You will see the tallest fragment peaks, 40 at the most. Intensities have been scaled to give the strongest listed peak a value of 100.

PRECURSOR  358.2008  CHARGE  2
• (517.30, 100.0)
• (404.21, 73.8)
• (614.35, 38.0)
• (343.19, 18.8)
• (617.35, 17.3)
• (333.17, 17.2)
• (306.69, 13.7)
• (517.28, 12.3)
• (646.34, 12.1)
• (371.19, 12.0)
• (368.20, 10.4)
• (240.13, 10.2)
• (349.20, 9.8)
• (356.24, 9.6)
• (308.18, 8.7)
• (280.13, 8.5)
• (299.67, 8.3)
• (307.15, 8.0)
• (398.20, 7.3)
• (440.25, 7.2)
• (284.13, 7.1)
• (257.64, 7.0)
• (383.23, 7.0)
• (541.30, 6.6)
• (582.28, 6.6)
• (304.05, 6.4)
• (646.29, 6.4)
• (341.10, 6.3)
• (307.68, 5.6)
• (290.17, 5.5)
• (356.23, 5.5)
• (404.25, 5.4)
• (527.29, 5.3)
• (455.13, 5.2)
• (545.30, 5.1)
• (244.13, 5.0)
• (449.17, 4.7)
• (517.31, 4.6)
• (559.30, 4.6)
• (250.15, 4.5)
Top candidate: TPLAGEK [98%]
PTMs: none; Precursor error: -5.8 ppm; Backbone bonds with an ion: 5 of 6; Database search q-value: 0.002; Precursor neutral mass: 714.387 Da; Specificity: one end was not made by the enzyme; Order taken from the database: E6-K7
Identified fragments: 307.68 y(6)++ | 333.17 y(3) | 349.20 prec-H2O++ | 371.19 int(LAGE) | 383.23 b(4) | 404.21 y(4) | 440.25 b(5) | 517.30 y(5) | 614.35 y(6)

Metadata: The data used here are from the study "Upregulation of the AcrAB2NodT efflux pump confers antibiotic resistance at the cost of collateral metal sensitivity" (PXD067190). In terms of species, the sample is from Caulobacter vibrioides. Sample details: material: whole cells (total protein fraction). Digestion: trypsin. Spectra from timsTOF Pro.